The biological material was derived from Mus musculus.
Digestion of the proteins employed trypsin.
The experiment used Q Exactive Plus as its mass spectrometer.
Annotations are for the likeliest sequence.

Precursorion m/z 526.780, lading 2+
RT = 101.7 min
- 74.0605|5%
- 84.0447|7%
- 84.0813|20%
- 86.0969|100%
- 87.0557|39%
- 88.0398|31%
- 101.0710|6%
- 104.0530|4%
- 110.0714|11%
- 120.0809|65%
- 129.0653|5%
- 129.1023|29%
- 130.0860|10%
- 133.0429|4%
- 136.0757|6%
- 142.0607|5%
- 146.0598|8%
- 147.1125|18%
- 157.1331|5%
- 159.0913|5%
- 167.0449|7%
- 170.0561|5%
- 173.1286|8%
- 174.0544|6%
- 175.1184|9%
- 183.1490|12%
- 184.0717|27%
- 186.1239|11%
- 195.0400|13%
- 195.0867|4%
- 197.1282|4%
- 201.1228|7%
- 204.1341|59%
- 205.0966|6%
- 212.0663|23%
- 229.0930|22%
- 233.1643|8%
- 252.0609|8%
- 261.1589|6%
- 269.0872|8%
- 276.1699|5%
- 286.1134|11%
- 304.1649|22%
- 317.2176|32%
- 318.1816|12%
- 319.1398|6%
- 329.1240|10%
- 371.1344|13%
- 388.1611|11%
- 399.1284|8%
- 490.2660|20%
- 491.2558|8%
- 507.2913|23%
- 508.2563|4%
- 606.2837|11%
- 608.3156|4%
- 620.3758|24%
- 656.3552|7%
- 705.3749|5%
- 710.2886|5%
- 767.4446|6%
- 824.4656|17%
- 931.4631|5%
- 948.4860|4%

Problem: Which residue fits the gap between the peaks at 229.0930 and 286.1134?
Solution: The residue matching the gap of 57.0204 is glycine (G), residue mass 57.0215.

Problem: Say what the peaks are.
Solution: y1 at 147.1125 | y2 at 204.1341 | y3 at 317.2176 | y4 at 507.2913 | y5 at 620.3758 | y6 at 767.4446 | y7 at 824.4656 | b2 at 229.0930 | b3 at 286.1134 | y1-H2O at 129.1023 | y1-NH3 at 130.0860 | y2-H2O at 186.1239 | y4-NH3 at 490.2660 | b2-NH3 at 212.0663 | b3-NH3 at 269.0872 | a1 at 87.0557 | int GF at 205.0966 | int FI-CO at 233.1643 | int FI at 261.1589 | int IW(kyn)-CO at 276.1699 | int IW(kyn) at 304.1649 | int GFI at 318.1816 | int NGF at 319.1398 | int GFIW(kyn) at 508.2563 | immonium K-NH3 at 84.0813 | immonium L/I at 86.0969 | immonium F at 120.0809 | immonium W at 159.0913

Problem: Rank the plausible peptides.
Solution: NNGFIW(kyn)IGK
Certainty: high

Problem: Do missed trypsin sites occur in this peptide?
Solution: No.

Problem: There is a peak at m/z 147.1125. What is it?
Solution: m/z 147.1125 is due to y1, that is, the last residue (K), charge 1+.

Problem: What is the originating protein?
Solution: Scinderin (Scin, Q60604), residues 548 to 556.